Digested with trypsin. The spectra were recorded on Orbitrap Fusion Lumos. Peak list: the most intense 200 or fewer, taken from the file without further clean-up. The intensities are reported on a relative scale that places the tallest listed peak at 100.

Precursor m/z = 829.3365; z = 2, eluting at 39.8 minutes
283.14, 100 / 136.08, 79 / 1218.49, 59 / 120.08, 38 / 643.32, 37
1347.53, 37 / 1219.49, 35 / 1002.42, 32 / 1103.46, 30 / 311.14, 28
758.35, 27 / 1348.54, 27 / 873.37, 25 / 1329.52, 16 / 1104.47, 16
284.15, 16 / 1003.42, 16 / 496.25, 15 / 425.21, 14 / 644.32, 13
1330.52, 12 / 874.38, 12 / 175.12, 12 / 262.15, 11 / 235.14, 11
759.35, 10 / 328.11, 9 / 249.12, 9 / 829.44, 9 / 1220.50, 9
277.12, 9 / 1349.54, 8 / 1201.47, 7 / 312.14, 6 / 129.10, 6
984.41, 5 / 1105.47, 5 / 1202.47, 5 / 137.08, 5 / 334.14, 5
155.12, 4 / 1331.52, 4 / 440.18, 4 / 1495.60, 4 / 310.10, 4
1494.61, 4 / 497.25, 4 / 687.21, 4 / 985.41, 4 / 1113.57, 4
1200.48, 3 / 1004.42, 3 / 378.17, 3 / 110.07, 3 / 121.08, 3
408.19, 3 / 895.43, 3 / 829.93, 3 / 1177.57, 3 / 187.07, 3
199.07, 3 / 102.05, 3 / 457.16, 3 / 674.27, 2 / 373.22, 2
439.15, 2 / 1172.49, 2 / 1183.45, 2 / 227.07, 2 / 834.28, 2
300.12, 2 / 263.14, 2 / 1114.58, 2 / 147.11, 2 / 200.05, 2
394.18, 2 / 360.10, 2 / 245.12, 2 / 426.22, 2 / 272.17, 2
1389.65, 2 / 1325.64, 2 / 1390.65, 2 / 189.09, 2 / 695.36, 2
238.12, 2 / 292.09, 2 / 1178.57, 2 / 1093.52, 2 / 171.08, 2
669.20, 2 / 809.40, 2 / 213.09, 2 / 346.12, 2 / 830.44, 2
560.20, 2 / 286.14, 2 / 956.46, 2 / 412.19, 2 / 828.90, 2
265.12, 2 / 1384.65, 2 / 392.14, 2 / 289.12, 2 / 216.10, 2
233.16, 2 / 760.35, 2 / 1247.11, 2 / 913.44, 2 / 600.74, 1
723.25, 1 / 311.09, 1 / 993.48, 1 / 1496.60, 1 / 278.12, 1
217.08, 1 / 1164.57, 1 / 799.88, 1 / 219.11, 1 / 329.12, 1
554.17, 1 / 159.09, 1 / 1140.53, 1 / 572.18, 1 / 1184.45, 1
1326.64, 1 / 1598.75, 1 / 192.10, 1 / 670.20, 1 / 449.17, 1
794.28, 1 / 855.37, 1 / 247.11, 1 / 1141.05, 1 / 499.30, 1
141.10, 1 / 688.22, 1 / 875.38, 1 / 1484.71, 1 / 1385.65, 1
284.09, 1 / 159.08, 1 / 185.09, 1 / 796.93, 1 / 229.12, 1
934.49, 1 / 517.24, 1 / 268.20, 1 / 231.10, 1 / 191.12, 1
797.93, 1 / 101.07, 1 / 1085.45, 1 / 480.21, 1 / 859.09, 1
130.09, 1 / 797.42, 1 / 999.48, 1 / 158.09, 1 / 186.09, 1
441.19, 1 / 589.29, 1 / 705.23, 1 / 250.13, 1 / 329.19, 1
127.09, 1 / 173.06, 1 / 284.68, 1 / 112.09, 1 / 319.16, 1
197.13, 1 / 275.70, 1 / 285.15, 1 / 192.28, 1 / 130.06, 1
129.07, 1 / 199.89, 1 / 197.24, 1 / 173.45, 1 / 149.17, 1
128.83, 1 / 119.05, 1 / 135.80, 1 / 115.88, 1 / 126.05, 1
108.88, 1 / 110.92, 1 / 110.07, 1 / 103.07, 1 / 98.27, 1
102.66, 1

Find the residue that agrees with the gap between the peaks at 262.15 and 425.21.
The gap equals 163.06 and corresponds to tyrosine (Y), which has a residue mass of 163.06.

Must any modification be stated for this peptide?
Yes, as follows: formylation on S4.

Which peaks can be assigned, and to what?
y1 175.12 | y2 262.15 | y3 425.21 | y4 496.25 | y5 643.32 | y6 758.35 | y7 873.37 | y8 1002.42 | y9 1103.46 | y10 1218.49 | y11 1347.53 | y11++ 674.27 | y12 1494.61 | b2 311.14 | b3 440.18 | y1-NH3 158.09 | y2-NH3 245.12 | y3-NH3 408.19 | y7-H2O 855.37 | y8-H2O 984.41 | y9-H2O 1085.45 | y10-H2O 1200.48 | y10-NH3 1201.47 | y10-H2O++ 600.74 | y11-H2O 1329.52 | a2 283.14 | a3 412.19 | internal S[Formyl]T-CO 189.09 | internal FA-CO 191.12 | internal S[Formyl]T-H2O 199.07 | internal TE-H2O 213.09 | internal S[Formyl]T 217.08 | internal FA 219.11 | internal TE 231.10 | internal FE-CO 249.12 | internal FE 277.12 | internal ES[Formyl]T-H2O 328.11 | internal DFA 334.14 | internal ES[Formyl]T 346.12 | internal EDD 360.10 | internal FES[Formyl] 392.14 | internal DDFA 449.17 | E immonium 102.05 | R-NH3 immonium 112.09 | F immonium 120.08 | Y immonium 136.08 | F immonium M+1 121.08 | Y immonium M+1 137.08 | internal FE-CO M+1 250.13 | internal FE M+1 278.12 | a2 M+1 284.15 | a2 M+2 285.15 | b2 M+1 312.14 | internal ES[Formyl]T-H2O M+1 329.12 | y3 M+1 426.22 | b3 M+1 441.19 | y4 M+1 497.25 | y5 M+1 644.32 | y6 M+1 759.35 | y6 M+2 760.35 | y7 M+1 874.38 | y7 M+2 875.38 | y8-H2O M+1 985.41 | y8 M+1 1003.42 | y8 M+2 1004.42 | y9 M+1 1104.47 | y9 M+2 1105.47 | y10-NH3 M+1 1202.47 | y10 M+1 1219.49 | y10 M+2 1220.50 | y11-H2O M+1 1330.52 | y11-H2O M+2 1331.52 | y11 M+1 1348.54 | y11 M+2 1349.54 | y12 M+1 1495.60 | y12 M+2 1496.60

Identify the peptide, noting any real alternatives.
1. YFES[Formyl]TEDDFAYSR (prob. 0.90)